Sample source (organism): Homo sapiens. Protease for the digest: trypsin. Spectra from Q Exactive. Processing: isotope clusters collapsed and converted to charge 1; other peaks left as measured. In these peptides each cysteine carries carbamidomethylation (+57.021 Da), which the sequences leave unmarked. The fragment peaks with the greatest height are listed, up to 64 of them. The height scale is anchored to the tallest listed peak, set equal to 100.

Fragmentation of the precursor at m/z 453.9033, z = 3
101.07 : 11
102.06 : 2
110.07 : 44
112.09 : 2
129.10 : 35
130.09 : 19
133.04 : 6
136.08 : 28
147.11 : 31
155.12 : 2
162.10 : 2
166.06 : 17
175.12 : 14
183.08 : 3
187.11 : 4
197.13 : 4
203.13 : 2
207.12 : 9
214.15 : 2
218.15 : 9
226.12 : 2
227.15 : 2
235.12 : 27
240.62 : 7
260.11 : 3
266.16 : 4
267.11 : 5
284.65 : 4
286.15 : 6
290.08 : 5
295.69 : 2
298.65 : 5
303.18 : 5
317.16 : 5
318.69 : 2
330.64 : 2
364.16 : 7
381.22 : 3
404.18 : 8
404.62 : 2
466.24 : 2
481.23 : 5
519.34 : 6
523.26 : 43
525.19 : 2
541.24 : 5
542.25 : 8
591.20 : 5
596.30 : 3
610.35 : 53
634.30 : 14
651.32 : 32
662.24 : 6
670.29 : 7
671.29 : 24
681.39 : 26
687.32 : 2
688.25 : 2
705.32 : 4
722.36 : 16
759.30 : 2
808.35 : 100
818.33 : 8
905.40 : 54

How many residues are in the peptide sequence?
11 residues in total.

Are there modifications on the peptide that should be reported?
No, none.

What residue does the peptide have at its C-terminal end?
Arginine, written R.

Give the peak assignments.
ion	m/z
imm Q	101.07
imm H	110.07
imm R-NH3	112.09
imm C(cam)	133.04
imm Y	136.08
y1	175.12
b2	266.16
y2-NH3	286.15
y2	303.18
y3	466.24
y4	523.26
y5-NH3	634.30
y5	651.32
y6-NH3	705.32
y6	722.36

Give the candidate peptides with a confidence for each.
HKVCIAQGYQR
Confidence: very high, 99%

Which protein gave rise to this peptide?
Testican-2 (SPOCK2, Q92563), residues 98 to 108.

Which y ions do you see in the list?
y1, y2, y3, y4, y5 and y6.